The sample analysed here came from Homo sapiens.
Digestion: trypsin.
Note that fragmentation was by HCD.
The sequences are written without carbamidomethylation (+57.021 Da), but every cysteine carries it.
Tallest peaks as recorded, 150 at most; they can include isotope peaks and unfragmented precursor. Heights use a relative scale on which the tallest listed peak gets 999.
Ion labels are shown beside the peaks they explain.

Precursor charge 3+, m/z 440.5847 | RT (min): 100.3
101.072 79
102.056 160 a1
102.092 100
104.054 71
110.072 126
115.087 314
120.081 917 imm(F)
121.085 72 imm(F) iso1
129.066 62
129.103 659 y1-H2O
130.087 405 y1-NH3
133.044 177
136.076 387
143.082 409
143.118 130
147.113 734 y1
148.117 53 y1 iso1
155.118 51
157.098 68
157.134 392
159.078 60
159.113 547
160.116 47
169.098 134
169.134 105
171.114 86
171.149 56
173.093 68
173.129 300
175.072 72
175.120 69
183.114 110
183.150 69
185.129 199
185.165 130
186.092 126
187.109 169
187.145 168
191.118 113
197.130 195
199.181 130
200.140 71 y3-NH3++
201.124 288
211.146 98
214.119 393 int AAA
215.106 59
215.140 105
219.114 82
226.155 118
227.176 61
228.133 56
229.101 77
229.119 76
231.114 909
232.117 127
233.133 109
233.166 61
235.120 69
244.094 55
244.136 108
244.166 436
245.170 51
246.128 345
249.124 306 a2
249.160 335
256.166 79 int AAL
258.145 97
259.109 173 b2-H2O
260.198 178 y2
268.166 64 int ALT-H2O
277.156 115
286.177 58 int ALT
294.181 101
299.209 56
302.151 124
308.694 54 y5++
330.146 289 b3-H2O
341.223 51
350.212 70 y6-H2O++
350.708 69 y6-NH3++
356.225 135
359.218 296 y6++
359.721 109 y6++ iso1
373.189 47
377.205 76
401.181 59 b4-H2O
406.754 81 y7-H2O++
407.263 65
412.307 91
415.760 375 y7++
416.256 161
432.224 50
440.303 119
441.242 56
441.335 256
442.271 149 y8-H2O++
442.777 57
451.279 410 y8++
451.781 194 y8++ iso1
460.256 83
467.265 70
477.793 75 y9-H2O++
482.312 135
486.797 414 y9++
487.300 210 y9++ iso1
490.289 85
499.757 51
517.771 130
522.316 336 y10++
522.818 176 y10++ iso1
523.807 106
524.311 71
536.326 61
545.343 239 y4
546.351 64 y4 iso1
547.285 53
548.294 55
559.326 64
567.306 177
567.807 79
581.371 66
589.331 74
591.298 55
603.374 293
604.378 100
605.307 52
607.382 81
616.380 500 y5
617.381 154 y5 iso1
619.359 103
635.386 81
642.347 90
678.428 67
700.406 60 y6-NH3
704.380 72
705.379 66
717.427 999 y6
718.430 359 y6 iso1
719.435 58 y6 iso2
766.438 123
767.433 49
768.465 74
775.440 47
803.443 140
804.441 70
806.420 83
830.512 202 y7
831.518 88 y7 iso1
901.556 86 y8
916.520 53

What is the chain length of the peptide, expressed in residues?
It contains 12 residues.

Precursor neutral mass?
1318.732 Da [(m/z − 1.00728) × 3].

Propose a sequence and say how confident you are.
- EFAAALTAERIK [confident]